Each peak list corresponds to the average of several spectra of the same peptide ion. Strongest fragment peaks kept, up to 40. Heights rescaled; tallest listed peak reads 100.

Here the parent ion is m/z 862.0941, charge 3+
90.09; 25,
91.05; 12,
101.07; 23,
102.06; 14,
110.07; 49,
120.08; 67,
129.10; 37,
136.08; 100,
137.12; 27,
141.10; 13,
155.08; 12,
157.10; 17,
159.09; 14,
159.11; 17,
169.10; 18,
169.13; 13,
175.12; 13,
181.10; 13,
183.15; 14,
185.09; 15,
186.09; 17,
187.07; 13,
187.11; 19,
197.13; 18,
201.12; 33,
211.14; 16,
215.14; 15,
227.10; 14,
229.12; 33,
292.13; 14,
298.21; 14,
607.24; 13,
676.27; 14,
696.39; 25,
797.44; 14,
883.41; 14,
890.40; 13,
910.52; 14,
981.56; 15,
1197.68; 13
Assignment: NHDTGVSPVFAGGVEYAITPEIATR[-17.0265], about even
Assigned peaks:
  136.08 imm Y
  120.08 imm F
  110.07 imm H
  883.41 y8
  607.24 b6-NH3
  141.10 y1-NH3
  890.40 b9-NH3

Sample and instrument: Species: Escherichia coli. Fragment ions were generated by HCD. Fragment masses are of low resolution, good to about 0.5 m/z.